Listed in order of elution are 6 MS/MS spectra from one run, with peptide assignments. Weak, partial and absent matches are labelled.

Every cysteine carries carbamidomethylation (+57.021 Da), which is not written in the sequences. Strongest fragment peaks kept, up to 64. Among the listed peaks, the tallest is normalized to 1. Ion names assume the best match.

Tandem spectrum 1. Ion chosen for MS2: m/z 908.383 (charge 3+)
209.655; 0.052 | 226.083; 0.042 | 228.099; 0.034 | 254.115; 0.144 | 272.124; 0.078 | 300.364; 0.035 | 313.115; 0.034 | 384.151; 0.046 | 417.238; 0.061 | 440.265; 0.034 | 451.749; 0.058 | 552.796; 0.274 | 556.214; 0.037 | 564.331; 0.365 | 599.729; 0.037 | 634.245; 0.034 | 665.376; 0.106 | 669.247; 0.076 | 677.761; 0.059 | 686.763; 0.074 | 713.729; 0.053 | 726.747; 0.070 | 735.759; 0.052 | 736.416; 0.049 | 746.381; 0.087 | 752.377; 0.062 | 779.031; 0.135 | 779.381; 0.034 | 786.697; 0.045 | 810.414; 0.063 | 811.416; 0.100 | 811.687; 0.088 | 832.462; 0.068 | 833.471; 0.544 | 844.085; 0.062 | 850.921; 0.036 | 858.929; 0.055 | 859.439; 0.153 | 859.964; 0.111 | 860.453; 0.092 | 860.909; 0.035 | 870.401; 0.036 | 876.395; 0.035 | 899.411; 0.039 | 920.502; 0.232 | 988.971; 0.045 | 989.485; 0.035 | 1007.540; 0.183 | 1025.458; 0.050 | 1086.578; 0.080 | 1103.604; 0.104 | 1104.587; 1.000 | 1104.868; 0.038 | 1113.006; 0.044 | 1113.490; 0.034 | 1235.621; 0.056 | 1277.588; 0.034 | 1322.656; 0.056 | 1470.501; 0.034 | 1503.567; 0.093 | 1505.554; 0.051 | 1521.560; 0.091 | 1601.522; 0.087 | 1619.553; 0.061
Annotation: {"564.331": "y6", "665.376": "y7", "736.416": "y8", "833.471": "y9", "417.238": "y9(2+)", "920.502": "y10", "1007.540": "y11", "1104.587": "y12", "552.796": "y12(2+)", "1235.621": "y13", "1322.656": "y14", "1619.553": "b15", "451.749": "y10-H2O(2+)", "1086.578": "y12-H2O", "1470.501": "b14-H2O", "735.759": "b14-H2O(2+)", "254.115": "int PSS-H2O", "272.124": "int PSS"}
Candidate: SSSS[+79.9663]ASQSNHSCTSMPSSPATPASGTK[+4.0251]
How sure: speculative
Not ruled out: S[+79.9663]SSSASQSNHSCTSMPSSPATPASGTK[+4.0251] (speculative); SSSSAS[+79.9663]QSNHSCTSMPSSPATPASGTK[+4.0251] (speculative); SSS[+79.9663]SASQSNHSCTSMPSSPATPASGTK[+4.0251] (speculative)
Localization is not certain.

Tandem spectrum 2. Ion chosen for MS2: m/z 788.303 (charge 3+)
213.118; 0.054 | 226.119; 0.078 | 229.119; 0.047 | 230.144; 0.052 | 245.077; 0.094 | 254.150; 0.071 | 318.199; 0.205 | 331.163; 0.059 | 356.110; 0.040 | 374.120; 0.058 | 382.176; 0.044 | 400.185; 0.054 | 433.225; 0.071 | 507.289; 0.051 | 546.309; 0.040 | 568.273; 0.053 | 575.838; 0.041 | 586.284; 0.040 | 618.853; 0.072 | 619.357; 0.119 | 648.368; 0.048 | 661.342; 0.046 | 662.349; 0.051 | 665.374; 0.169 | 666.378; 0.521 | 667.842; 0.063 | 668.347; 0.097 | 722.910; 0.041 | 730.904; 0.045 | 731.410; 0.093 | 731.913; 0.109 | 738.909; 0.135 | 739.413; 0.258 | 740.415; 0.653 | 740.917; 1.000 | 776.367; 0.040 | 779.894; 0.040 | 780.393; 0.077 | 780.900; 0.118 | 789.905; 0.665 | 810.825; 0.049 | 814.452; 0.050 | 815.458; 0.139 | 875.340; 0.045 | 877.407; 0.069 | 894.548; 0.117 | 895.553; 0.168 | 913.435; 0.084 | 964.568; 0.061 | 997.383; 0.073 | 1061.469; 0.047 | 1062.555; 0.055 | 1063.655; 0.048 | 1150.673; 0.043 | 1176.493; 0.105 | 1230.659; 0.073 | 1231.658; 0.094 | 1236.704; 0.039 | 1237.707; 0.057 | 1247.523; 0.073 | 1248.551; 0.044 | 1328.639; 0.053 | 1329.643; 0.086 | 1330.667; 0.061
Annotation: {"318.199": "y2", "433.225": "y3", "546.309": "y4", "661.342": "y5", "776.367": "y6", "877.407": "y7", "1061.469": "y9-H3PO4", "1176.493": "y10-H3PO4", "1247.523": "y11-H3PO4", "810.825": "y14-H3PO4(2+)", "875.340": "y15-H3PO4(2+)", "997.383": "y17-H3PO4(2+)", "254.150": "b3-H2O"}
Candidate: GTLDEEDEEADS[+79.9663]DTDDIDHR[+6.0201]
How sure: good

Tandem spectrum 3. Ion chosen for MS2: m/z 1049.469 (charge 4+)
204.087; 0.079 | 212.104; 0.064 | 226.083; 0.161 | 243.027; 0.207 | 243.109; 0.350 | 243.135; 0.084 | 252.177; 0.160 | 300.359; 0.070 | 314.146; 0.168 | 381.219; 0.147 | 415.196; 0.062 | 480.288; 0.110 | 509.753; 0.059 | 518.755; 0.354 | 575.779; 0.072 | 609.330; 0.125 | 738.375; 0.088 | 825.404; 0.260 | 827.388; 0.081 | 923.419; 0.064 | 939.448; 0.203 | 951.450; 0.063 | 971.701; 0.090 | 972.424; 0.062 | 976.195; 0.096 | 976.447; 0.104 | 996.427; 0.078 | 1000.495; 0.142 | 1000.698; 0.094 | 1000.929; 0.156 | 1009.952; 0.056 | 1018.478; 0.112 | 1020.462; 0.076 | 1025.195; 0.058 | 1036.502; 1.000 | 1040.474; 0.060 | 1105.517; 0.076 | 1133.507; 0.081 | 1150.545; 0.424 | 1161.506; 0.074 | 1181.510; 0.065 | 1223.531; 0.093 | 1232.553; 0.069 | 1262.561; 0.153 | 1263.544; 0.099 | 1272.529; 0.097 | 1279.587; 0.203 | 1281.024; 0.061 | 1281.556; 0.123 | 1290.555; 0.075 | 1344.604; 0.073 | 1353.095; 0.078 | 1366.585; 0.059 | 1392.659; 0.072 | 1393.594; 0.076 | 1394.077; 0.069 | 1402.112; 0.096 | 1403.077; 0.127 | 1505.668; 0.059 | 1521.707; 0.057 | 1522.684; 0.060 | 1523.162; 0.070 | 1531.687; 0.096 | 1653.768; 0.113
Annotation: {"252.177": "y2", "381.219": "y3", "480.288": "y4", "609.330": "y5", "738.375": "y6", "825.404": "y7", "939.448": "y8", "1036.502": "y9", "518.755": "y9(2+)", "1150.545": "y10", "575.779": "y10(2+)", "1279.587": "y11", "1392.659": "y12", "1521.707": "y13", "243.109": "b2", "314.146": "b3", "415.196": "b4", "1281.024": "b23(2+)", "1523.162": "b27(2+)", "509.753": "y9-H2O(2+)", "1133.507": "y10-NH3", "1262.561": "y11-NH3", "226.083": "b2-NH3", "1181.510": "b22-H3PO4(2+)", "1353.095": "b25-H3PO4(2+)", "212.104": "int NP", "243.135": "int IE"}
Candidate: NQATSATSEK[+4.0251]DNDDDQS[+79.9663]DK[+4.0251]GTYTIELENPNSEEVEAR[+6.0201]
How sure: speculative
Not ruled out: NQATSATS[+79.9663]EK[+4.0251]DNDDDQSDK[+4.0251]GTYTIELENPNSEEVEAR[+6.0201] (speculative); NQATS[+79.9663]ATSEK[+4.0251]DNDDDQSDK[+4.0251]GTYTIELENPNSEEVEAR[+6.0201] (speculative); NQATSAT[+79.9663]SEK[+4.0251]DNDDDQSDK[+4.0251]GTYTIELENPNSEEVEAR[+6.0201] (speculative)
Localization is not certain.

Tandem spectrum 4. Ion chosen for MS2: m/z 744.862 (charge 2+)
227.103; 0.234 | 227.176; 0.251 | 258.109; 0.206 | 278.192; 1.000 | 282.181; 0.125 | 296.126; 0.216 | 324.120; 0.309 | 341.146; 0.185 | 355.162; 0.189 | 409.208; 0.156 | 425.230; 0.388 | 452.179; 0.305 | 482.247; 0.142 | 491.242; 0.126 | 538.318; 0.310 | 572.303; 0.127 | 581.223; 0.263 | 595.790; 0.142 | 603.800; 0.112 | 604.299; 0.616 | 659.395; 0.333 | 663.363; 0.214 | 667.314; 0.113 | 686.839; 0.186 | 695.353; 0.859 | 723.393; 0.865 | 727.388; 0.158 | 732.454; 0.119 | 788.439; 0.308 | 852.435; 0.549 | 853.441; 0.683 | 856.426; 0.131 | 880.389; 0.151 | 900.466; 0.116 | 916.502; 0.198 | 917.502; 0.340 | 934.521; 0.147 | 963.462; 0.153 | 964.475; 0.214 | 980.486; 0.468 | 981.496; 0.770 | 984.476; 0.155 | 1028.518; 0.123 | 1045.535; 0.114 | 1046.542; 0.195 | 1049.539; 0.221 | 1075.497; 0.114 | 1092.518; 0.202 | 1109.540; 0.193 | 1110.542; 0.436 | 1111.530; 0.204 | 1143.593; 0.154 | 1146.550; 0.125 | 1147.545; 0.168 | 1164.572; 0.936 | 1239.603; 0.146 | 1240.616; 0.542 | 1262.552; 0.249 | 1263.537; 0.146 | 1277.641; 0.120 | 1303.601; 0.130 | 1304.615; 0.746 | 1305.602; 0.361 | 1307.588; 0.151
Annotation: {"1262.552": "y11", "227.176": "b2", "732.454": "y7-H3PO4", "934.521": "y9-H3PO4", "1049.539": "y10-H3PO4", "1164.572": "y11-H3PO4", "1277.641": "y12-H3PO4", "1240.616": "b12-H3PO4"}
Candidate: IIDDSDSNLS[+79.9663]VVK[+4.0251]
How sure: speculative
Not ruled out: ILDDSDSNLS[+79.9663]VVK[+4.0251] (speculative); IIDDSDS[+79.9663]NLSVVK[+4.0251] (speculative); IIDDS[+79.9663]DSNLSVVK[+4.0251] (speculative)

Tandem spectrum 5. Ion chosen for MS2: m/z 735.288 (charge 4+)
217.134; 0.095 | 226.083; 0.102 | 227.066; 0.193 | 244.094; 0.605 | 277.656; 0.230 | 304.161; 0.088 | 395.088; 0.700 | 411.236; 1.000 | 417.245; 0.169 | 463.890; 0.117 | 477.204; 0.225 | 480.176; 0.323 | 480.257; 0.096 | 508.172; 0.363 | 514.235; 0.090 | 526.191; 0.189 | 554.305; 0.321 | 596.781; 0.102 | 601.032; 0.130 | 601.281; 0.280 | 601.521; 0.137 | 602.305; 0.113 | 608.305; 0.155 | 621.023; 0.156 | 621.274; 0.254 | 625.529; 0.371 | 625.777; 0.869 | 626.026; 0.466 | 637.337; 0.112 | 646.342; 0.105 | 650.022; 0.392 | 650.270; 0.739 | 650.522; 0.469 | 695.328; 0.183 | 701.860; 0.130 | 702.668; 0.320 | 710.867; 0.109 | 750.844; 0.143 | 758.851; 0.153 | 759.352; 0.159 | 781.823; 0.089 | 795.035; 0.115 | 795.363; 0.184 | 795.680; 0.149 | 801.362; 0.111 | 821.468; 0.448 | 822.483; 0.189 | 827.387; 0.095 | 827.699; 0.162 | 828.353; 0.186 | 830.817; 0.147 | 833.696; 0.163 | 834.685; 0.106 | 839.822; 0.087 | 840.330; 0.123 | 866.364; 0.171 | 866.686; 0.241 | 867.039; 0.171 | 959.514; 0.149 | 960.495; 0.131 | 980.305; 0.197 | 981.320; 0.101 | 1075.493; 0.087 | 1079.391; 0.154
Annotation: {"304.161": "y2", "417.245": "y3", "554.305": "y4", "277.656": "y4(2+)", "821.468": "y7", "411.236": "y7(2+)", "1075.493": "y9", "602.305": "y10(2+)", "695.328": "y12(2+)", "463.890": "y12(3+)", "244.094": "b2", "646.342": "y12-H3PO4(2+)", "710.867": "y13-H3PO4(2+)", "750.844": "y13-H2O(2+)", "226.083": "b2-H2O", "227.066": "b2-NH3"}
Candidate: DQPPFGDS[+79.9663]DDS[+79.9663]VEADKSS[+79.9663]PGIHLER
How sure: tentative
Not ruled out: DQPPFGDS[+79.9663]DDS[+79.9663]VEADKS[+79.9663]SPGIHLER (speculative)
Localization is not certain.

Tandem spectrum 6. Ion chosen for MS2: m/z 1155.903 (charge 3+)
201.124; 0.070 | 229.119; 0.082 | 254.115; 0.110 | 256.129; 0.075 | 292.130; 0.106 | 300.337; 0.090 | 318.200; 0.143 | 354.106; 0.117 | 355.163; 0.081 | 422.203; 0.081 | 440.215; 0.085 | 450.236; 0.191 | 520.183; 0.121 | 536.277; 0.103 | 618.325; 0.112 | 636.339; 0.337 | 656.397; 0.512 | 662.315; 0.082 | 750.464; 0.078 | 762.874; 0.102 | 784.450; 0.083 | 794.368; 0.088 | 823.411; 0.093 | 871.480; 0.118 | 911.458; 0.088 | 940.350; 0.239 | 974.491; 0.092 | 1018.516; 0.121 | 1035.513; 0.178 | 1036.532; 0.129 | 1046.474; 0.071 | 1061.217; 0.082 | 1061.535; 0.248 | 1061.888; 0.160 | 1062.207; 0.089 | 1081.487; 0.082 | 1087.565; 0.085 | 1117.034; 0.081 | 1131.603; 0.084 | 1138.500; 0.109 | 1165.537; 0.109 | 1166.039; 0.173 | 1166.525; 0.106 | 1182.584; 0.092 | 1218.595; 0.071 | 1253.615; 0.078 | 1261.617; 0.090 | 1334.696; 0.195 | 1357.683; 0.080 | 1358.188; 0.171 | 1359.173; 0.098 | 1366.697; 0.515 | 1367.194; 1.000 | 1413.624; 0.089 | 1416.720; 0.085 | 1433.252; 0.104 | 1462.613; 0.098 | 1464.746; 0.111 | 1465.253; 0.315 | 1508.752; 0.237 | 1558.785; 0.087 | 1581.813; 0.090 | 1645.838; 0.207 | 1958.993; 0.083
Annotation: {"318.200": "y2", "656.397": "y5", "784.450": "y6", "871.480": "y7", "1018.516": "y8", "1131.603": "y9", "1558.785": "y13", "1645.838": "y14", "823.411": "y14(2+)", "1261.617": "y22(2+)", "1366.697": "y24(2+)", "1464.746": "y26(2+)", "354.106": "b3", "1581.813": "y14-CH4SO", "1334.696": "y24-CH4SO(2+)", "1357.683": "y24-H2O(2+)", "1358.188": "y24-NH3(2+)", "256.129": "b3-H3PO4", "440.215": "b5-H3PO4", "520.183": "b5-H2O", "636.339": "b7-H3PO4", "662.315": "int PLSSNY", "1367.194": "y24(2+)+i", "1465.253": "y26(2+)+i"}
Candidate: SVS[+79.9663]PSPVPLSSNYIAQISNGQQLM[+15.9949]SQPQLHR[+6.0201]
How sure: fair
Not ruled out: S[+79.9663]VSPSPVPLSSNYIAQISNGQQLM[+15.9949]SQPQLHR[+6.0201] (speculative)
Localization is not certain.

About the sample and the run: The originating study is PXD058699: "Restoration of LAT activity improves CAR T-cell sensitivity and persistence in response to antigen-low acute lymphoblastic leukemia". The sample derives from Homo sapiens. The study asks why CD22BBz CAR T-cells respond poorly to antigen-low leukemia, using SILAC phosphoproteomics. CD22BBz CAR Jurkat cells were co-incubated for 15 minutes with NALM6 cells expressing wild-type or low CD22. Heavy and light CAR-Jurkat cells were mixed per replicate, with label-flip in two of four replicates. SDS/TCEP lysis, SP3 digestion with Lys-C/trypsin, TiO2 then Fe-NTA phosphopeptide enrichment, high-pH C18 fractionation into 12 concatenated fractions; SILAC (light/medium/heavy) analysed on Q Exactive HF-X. Sample conditions: strain: Jurkat (CD22BBz CAR clone) co-incubated with NALM6; material: cells; time: 15 min co-incubation; extract: phosphopeptides (TiO2 and Fe-NTA enrichment); fraction: high pH fraction 11. The proteins had been digested by trypsin. Precursors were fragmented using HCD; instrument: Q Exactive HF-X.